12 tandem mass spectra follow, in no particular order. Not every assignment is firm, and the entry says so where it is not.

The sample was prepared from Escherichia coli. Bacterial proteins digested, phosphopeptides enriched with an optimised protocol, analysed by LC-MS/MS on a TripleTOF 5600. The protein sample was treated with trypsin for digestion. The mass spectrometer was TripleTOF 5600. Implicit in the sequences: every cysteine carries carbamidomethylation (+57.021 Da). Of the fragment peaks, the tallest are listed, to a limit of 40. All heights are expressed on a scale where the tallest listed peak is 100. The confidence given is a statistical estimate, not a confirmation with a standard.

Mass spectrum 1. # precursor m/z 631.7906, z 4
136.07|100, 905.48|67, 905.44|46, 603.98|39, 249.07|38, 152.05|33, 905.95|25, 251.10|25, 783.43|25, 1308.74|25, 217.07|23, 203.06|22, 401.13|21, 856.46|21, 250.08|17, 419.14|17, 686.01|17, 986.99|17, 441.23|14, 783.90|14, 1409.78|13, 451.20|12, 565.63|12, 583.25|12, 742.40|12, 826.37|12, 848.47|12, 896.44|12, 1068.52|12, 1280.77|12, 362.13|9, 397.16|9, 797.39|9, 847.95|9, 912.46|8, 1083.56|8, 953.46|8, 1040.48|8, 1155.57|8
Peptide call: RFHTLSGGKPQVEGAEDYTDSDD (90%)
Elemental formula: C106H158N30O42
Bond coverage: 9 of 22
Protein match: Macrodomain Ori protein (maoP, P0ADN4)
Organism: Escherichia coli
Annotated peaks:
249.07: y2
419.14: int TDSD
441.23: b3
565.63: b16^3
603.98: b17^3
742.40: b6
783.43: b15^2
847.95: b16^2
856.46: b8
896.44: b17-18^2
905.44: b17^2
986.99: b18^2
1308.74: b12

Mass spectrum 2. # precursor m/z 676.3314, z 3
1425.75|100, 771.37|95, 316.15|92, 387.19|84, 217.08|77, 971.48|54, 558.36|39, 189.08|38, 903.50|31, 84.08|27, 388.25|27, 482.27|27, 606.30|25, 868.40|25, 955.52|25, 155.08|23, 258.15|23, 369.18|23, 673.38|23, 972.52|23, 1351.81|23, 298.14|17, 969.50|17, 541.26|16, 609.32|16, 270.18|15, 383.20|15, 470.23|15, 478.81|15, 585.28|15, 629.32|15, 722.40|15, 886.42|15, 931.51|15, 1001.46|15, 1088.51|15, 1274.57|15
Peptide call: SEVAVPGIDAST[Phospho]FDGIIQK (90%) / SEVAVPGIDAS[Phospho]TFDGIIQK (10%)
These differ only in where the modification sits.
Elemental formula: C86H140N21O33P
Bond coverage: 10 of 18
Protein match: Peroxiredoxin OsmC (osmC, P0C0L2)
Organism: Escherichia coli
Annotated peaks (top candidate):
84.08: imm K-17
217.08: b2
258.15: y2-17
298.14: b3-18
316.15: b3
369.18: b4-18
387.19: b4
388.25: y3
541.26: int PGIDAS
558.36: y5
673.38: y6
771.37: y14^2
903.50: y8-98
1001.46: y8
1088.51: y9
1274.57: y11

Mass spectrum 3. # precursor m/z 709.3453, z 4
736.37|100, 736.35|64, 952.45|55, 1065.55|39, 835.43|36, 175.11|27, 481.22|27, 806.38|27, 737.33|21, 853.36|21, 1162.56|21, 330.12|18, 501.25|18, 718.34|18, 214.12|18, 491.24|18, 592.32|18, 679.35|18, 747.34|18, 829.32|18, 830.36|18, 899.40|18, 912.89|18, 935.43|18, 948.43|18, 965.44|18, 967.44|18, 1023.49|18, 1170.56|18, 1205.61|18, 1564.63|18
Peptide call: GYLM[Oxidation]SGDLVIVTQGDVM[Oxidation]STVGSTNTTR (90%)
Elemental formula: C117H196N32O45S2
Bond coverage: 7 of 26
Protein match: Pyruvate kinase II (pykA, P21599)
Organism: Escherichia coli
Annotated peaks:
679.35: y6
718.34: y7-18
736.35: y7
835.43: y8
853.36: b8
952.45: b9
1065.55: b10
1170.56: y11
1205.61: y12-64

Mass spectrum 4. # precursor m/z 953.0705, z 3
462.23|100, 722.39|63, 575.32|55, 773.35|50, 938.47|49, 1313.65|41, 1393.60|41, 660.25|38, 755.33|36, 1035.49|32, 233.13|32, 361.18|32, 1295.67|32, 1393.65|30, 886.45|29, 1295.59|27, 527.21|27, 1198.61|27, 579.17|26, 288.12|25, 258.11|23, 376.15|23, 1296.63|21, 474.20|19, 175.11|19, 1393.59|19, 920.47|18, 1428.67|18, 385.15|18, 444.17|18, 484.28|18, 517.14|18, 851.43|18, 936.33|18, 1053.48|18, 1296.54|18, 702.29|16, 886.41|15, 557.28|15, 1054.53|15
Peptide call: TDADAADLITSDCDPY[Phospho]DSEFITGER (50%) / TDADAADLITS[Phospho]DCDPYDSEFITGER (20%) / TDADAADLIT[Phospho]SDCDPYDSEFITGER (10%) / TDADAADLITSDCDPYDS[Phospho]EFITGER (5%)
These differ only in where the modification sits.
Protein match: Isocitrate lyase (aceA, P0A9G6)
Organism: Escherichia coli
Annotated peaks (top candidate):
288.12: b3
361.18: y3
462.23: y4
527.21: b6-18
575.32: y5
660.25: b7
722.39: y6
755.33: b8-18
851.43: y7
886.41: b9
938.47: y8
1035.49: y9-18
1053.48: y9
1393.59: y11

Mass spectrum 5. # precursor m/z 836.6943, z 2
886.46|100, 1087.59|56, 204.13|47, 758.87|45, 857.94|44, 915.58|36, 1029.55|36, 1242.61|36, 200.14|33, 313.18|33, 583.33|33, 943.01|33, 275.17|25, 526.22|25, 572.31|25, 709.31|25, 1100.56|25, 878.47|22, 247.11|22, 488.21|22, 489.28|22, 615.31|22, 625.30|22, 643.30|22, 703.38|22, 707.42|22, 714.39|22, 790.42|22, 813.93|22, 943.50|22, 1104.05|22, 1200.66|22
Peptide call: not identified

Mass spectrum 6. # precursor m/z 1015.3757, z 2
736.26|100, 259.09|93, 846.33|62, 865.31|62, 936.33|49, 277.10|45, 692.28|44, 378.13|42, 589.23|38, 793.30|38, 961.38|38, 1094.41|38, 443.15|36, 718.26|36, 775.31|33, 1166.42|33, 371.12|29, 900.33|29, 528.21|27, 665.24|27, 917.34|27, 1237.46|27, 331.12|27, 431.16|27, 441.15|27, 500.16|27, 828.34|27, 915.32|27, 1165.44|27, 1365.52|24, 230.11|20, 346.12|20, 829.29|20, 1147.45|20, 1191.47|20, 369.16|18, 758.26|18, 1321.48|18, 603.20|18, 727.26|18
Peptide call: no reliable match

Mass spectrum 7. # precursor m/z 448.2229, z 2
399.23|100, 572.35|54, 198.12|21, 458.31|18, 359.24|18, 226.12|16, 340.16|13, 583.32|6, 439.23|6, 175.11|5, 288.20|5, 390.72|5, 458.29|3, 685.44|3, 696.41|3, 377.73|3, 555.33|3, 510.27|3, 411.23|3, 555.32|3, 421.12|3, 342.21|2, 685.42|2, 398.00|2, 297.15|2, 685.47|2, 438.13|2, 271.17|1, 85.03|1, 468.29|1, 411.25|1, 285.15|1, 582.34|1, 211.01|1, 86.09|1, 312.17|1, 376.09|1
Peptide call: IS[Phospho]AGQAIR (25%)
Annotated peaks:
271.17: y2-17
288.20: y2
342.21: y3-17
359.24: y3
399.23: parent-98^2
439.23: b5-98
510.27: b6-98

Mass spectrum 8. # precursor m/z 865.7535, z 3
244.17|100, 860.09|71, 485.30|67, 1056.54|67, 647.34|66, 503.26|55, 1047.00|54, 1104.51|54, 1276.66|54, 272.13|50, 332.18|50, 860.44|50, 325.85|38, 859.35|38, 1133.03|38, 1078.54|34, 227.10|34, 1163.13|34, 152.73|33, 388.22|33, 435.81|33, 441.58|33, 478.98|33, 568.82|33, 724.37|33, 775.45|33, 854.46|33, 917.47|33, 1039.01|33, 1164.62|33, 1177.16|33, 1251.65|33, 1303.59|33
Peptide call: no reliable match

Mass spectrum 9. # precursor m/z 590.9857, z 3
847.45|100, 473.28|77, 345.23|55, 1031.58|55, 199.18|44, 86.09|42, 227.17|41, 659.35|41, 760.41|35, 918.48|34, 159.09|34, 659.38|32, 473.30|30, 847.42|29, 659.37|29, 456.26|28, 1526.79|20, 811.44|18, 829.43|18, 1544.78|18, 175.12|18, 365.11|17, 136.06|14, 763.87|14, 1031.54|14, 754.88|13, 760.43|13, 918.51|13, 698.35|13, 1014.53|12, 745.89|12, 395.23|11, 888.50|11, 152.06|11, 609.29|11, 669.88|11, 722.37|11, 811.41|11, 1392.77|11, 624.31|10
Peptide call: no peptide assigned

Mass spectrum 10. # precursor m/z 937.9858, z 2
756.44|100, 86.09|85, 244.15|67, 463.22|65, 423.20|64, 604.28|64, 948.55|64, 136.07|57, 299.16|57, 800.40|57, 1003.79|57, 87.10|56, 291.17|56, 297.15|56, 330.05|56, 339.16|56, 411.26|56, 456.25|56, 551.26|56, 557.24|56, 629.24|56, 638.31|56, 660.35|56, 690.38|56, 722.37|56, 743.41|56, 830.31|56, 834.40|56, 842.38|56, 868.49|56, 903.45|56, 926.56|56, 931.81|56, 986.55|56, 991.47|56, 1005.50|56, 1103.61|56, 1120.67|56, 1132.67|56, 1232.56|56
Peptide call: unknown

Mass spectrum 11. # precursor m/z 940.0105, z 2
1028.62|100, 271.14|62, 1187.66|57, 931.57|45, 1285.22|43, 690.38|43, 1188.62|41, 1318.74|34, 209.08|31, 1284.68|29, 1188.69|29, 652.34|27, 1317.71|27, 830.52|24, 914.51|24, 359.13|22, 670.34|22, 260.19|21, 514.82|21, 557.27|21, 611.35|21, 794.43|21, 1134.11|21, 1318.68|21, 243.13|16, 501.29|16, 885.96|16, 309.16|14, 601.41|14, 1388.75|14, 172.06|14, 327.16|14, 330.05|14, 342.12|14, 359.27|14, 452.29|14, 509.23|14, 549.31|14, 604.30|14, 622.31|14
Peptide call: no reliable match

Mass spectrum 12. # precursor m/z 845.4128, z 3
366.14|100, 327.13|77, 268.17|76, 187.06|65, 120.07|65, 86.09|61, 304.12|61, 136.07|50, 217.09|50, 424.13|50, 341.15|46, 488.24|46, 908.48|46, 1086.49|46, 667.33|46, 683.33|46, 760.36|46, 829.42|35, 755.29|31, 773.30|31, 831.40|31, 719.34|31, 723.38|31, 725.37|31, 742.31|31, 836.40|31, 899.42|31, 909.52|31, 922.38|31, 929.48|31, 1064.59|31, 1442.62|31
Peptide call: unidentified